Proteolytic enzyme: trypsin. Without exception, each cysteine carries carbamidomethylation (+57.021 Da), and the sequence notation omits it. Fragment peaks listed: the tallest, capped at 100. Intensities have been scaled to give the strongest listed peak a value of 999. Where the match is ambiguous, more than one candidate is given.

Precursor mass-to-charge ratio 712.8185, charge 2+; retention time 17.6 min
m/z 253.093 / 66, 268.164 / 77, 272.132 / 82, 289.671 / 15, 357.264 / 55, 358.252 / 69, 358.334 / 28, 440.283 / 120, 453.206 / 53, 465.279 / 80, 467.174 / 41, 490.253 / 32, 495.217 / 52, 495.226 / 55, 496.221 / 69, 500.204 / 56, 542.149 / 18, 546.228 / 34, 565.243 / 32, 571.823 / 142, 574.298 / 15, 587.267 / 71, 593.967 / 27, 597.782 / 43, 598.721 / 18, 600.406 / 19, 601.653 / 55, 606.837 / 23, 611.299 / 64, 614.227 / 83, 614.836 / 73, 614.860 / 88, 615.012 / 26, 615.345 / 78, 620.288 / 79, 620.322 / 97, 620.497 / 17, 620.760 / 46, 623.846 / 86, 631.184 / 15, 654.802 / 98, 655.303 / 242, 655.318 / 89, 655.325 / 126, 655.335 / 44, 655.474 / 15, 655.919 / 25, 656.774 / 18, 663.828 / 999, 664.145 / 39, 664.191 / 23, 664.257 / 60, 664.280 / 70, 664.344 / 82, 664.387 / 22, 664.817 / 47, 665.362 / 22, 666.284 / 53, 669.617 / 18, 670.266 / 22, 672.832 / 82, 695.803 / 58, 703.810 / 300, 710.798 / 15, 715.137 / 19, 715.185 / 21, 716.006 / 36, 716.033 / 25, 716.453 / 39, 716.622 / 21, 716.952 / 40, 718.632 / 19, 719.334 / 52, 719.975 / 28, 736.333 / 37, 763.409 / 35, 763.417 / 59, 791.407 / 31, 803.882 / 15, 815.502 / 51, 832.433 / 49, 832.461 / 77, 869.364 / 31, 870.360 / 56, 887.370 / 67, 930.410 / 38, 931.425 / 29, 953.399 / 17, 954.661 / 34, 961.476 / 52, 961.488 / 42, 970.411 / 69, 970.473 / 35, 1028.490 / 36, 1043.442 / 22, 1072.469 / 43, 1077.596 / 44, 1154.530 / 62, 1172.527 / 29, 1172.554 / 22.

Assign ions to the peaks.
763.409 y6 | 930.410 y7 | 1172.527 y9 | 655.303 y10 2+ | 253.093 b2 | 495.217 b4 | 887.370 b7 | 440.283 y4-H3PO4 | 832.433 y7-H3PO4 | 961.476 y8-H3PO4 | 1154.530 y9-H2O | 869.364 b7-H2O | 970.411 b8-H3PO4 | 663.828 precursor-H3PO4 2+ | 703.810 precursor-H2O 2+

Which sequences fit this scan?
DHIES(+79.97)PKT(+79.97)PIK, probability 99%

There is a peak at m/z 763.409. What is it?
Ion: y6. m/z: 763.409. Corresponds to the last 6 residues (PKTPIK), charge 1+.